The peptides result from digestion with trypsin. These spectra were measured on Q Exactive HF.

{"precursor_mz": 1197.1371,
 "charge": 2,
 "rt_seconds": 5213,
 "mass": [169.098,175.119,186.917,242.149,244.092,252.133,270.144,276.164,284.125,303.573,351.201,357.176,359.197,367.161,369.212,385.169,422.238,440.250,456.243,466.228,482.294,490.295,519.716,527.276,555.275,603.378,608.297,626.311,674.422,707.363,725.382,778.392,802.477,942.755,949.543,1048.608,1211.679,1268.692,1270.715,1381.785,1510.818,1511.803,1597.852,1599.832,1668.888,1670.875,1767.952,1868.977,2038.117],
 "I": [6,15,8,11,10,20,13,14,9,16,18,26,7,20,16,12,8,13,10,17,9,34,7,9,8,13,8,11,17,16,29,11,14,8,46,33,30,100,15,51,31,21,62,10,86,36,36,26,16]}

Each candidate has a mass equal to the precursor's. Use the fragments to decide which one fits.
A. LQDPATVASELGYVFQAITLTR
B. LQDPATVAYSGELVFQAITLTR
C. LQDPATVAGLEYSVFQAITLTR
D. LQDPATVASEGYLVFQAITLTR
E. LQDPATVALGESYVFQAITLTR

Choice A (LQDPATVASELGYVFQAITLTR). Matching b and y ions: 20 for A, 16 for B, 16 for C, 18 for D and 17 for E.

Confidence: very high
Ion assignments:
169.098	internal PA
175.119	y1
242.149	b2
244.092	internal QD
252.133	internal PAT-H2O
270.144	internal PAT
276.164	y2
284.125	internal DPA
357.176	b3
369.212	internal PATV
385.169	internal DPAT
440.250	internal PATVA
490.295	y4
603.378	y5
608.297	b6-H2O
626.311	b6
674.422	y6
707.363	b7-H2O
725.382	b7
802.477	y7
949.543	y8
1048.608	y9
1211.679	y10
1268.692	y11
1381.785	y12
1510.818	y13
1597.852	y14
1668.888	y15
1767.952	y16
1868.977	y17